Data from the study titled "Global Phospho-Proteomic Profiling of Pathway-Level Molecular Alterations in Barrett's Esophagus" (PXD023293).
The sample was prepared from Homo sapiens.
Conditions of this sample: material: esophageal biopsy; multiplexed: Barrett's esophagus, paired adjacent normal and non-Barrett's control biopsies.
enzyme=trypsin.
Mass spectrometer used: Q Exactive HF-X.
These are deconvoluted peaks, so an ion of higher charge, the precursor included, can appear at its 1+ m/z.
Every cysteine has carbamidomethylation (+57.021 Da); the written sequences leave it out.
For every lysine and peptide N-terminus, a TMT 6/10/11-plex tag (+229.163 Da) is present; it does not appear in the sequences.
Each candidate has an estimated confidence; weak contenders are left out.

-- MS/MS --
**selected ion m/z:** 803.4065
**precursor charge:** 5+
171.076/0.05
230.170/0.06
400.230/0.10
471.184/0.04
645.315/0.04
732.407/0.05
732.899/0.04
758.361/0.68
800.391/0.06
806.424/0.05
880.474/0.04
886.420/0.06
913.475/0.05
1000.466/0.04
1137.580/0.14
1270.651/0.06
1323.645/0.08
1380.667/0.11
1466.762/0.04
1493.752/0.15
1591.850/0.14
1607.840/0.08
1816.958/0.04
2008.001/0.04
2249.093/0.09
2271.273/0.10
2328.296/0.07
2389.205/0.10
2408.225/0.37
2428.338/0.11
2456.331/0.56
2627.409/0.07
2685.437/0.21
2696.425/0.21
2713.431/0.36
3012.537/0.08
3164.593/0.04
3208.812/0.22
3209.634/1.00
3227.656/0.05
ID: GFSGLDGAKGDAGPAGPKGEP[+15.9949]GSP[+15.9949]GENGAP[+15.9949]GQMGPR
How sure: very weak, 35%
Precursor neutral mass: 4011.996 Da
Peaks accounted for: y7 at 758.361; b23-18 at 2696.425; b13 at 1591.850; b18 at 2271.273; b19 at 2328.296; b22 at 2627.409; y9 at 886.420; tag ion at 230.170; b6 at 806.424; P[+15.9949]GENG internal at 471.184; b16 at 1816.958; y10 at 1000.466; y6 at 645.315; b15^2 at 880.474